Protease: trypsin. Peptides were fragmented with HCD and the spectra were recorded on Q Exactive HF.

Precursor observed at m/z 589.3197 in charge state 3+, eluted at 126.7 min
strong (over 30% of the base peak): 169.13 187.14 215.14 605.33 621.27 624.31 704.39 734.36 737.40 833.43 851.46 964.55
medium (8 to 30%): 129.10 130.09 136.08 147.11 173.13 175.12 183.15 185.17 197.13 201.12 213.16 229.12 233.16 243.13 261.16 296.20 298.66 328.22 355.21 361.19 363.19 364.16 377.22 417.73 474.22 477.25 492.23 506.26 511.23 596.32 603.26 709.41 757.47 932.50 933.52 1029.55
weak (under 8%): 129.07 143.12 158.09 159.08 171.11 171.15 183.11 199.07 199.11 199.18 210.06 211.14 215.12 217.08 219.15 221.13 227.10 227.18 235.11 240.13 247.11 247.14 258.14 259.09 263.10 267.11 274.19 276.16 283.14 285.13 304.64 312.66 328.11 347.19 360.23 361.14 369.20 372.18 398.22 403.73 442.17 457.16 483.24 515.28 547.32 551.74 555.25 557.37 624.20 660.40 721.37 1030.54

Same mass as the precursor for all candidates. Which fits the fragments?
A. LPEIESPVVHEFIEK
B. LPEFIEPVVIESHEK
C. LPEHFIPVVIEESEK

C, peptide LPEHFIPVVIEESEK. Totals of matched b and y ions: 4 for A, 3 for B and 18 for C.

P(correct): 0.99
Assignments:
129.10 → y1-H2O
130.09 → y1-NH3
147.11 → y1
183.15 → a2
211.14 → b2
258.14 → y2-H2O
276.16 → y2
296.20 → internal-PVV
312.66 → b5 2+
363.19 → y3
364.16 → internal-PEH
369.20 → b6 2+
398.22 → internal-HFI
417.73 → b7 2+
474.22 → y4-H2O
477.25 → b4
492.23 → y4
511.23 → internal-PEHF
515.28 → y9 2+
596.32 → a5
603.26 → y5-H2O
621.27 → y5
624.31 → b5
721.37 → internal-PEHFIP
734.36 → y6
737.40 → b6
833.43 → y7
932.50 → y8
933.52 → b8
1029.55 → y9
Probable second peptide in the scan: TLLFVVETTR (2+), giving y1 175.12, b2 215.14, b3 328.22, y3 377.22, y4 506.26, y5 605.33, y6 704.39, y7 851.46, y8 964.55